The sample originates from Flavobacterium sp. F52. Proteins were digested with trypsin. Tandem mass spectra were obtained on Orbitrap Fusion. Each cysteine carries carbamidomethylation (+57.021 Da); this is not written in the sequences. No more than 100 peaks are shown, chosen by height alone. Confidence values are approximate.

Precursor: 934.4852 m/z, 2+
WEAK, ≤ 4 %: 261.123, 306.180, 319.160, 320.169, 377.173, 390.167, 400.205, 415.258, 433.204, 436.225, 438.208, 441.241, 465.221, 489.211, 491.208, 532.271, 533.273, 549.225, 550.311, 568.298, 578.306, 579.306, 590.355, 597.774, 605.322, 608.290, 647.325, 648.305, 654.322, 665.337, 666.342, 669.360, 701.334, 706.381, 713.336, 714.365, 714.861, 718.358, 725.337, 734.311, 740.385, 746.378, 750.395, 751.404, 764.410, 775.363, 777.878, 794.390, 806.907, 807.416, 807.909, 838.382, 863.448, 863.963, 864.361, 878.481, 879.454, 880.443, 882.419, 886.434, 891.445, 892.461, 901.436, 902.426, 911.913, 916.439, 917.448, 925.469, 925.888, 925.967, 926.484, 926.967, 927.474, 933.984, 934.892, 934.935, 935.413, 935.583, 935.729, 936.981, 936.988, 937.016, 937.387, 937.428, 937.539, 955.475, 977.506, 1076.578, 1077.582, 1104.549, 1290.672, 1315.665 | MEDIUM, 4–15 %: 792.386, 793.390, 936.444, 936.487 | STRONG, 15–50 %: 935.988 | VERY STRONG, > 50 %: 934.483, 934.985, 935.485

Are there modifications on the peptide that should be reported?
Negative.

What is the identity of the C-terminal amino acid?
Lysine, K.

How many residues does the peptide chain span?
Its length is 18 residues.

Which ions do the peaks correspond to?
261.12 internal PY, 319.16 y(3), 433.20 y(4), 438.21 internal HSVN, 441.24 b(5), 532.27 y(5), 533.27 y(5)+i, 550.31 a(6), 578.31 b(6), 579.31 b(6)+i, 647.33 b(7)-H2O, 648.31 b(7)-NH3, 665.34 b(7), 666.34 b(7)+i, 714.37 y(13)(2+), 714.86 y(13)(2+)+i, 746.38 b(8)-H2O, 764.41 b(8), 775.36 y(7)-NH3, 792.39 y(7), 793.39 y(7)+i, 794.39 y(7)+2i, 806.91 y(15)(2+), 807.42 y(15)(2+)+i, 863.45 y(16)(2+), 891.45 y(8), 925.47 parent-H2O(2+), 925.97 parent-NH3(2+), 934.48 parent(2+), 934.99 parent(2+)+i, 935.49 parent(2+)+2i, 935.99 parent(2+)+3i, 977.51 b(10), 1076.58 b(11), 1077.58 b(11)+i, 1104.55 y(10), 1290.67 y(12)

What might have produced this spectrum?
AAINAHSVNVVPYVNGDK
P(correct): 99%
Lower-ranked matches: none in contention

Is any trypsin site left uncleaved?
No site was missed.